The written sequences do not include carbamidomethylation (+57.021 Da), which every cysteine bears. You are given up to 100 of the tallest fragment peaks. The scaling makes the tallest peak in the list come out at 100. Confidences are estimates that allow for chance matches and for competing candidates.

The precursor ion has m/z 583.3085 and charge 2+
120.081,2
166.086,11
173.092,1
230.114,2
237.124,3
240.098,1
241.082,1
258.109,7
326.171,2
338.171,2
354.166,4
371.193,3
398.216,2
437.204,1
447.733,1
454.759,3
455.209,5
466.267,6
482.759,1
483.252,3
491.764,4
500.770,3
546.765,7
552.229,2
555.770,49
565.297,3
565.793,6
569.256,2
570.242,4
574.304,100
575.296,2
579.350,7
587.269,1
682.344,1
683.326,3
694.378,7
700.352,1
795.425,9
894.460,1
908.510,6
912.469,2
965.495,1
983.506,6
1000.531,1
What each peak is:
166.086 y1
237.124 y2
338.171 y3
466.267 y4
579.350 y5
694.378 y6
795.425 y7
398.216 y7^2
908.510 y8
454.759 y8^2
258.109 b2
371.193 b3
587.269 b5
700.352 b6
1000.531 b9
500.770 b9^2
240.098 b2-18
241.082 b2-17
354.166 b3-17
455.209 b4-17
569.256 b5-18
570.242 b5-17
682.344 b6-18
683.326 b6-17
912.469 b8-17
983.506 b9-17
491.764 b9-18^2
230.114 a2
574.304 precursor-18^2
173.092 internal TA
120.081 imm F
Suggested sequence: QELTDLKTAF (prob. 0.99)
Modified residues: none
Formula: C52H84N12O18
Error: -0.2 ppm
Measured neutral mass: 1164.602 Da
Stretches of unproven order: Q1-E2

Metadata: Experimental condition: run type: standard. Ion dissociation was performed by HCD. No biological sample was used; the peptides were synthesised.